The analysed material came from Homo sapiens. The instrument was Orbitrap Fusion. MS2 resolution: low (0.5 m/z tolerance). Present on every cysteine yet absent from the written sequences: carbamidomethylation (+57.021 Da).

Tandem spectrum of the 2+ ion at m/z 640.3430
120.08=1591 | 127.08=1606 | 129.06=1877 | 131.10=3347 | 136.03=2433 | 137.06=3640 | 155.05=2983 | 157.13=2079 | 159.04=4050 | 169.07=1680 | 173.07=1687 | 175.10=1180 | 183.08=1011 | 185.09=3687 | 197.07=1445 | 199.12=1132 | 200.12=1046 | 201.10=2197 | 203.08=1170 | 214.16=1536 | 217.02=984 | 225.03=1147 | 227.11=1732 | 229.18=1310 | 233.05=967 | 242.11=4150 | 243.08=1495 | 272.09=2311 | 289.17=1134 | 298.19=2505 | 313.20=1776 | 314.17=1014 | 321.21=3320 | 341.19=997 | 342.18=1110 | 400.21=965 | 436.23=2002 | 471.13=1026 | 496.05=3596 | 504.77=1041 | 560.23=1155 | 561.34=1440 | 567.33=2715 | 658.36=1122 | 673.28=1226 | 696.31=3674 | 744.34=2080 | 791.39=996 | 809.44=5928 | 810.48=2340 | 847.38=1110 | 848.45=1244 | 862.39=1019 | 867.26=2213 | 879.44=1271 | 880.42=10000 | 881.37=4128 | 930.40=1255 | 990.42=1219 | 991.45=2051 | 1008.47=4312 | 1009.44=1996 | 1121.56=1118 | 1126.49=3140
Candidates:
1. SALQALEMDR[Label:13C(6)15N(4)]K[Label:13C(6)15N(2)] [0.99]
Formula: C40[13C]12H92N10[15N]6O18S
Calculated mass: 1278.6721 Da
Precursor error: -0.5 ppm
Matched intensity: 49%
Organism: Homo sapiens
Stretches of unproven order: S1-A2, E7-M8
Assignments:
y1 +K[Label:13C(6)15N(2)] 155.05
y2 +R[Label:13C(6)15N(4)] 321.21
y3 +D 436.23
y5 +EM 696.31
y6 +L 809.44
y7 +A 880.42
y8 +Q 1008.47
y8++ 504.77
y9 +L 1121.56
y9++ 561.34
b2 +SA 159.04
b3 +L 272.09
b4 +Q 400.21
b5 +A 471.13
y1-H2O 137.06
y6-H2O 791.39
y7-H2O 862.39
y8-NH3 991.45
a2 131.10
y4 or b6-NH3 567.33
y6 13C 810.48
y7 13C 881.37
y8 13C 1009.44